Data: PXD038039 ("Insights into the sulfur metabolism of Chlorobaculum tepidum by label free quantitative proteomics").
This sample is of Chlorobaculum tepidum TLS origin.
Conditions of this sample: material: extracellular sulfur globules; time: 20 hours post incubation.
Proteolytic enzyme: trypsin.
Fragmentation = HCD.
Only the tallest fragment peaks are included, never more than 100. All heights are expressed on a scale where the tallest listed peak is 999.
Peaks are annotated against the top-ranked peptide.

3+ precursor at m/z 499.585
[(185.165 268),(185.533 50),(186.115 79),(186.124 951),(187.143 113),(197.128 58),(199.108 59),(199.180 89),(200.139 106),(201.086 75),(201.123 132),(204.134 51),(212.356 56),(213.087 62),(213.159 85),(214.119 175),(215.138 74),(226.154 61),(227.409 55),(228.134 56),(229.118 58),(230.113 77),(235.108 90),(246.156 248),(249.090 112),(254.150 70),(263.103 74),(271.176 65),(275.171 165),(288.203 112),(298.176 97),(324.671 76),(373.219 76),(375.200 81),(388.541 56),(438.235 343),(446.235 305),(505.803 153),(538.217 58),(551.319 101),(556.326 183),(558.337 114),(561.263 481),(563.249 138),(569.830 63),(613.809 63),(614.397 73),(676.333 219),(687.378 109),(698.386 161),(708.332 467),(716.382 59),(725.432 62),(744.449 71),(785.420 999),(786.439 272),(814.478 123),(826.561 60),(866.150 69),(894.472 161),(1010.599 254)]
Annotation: 246.156 (y2) | 375.200 (y3) | 446.235 (y4) | 561.263 (y5) | 708.332 (y6) | 249.090 (b2) | 563.249 (b5) | 676.333 (b6)
What it could be:
  M[+15.9949]TAKDILFDAEAR (99%)
Molecular formula: C64H105N17O22S
Bonds covered: 8 of 12
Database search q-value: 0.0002
Likely also present: LGTITPVAELKPTR (3+), giving 373.219 (y3) | 614.397 (y5) | 814.478 (y7) | 1010.599 (y9)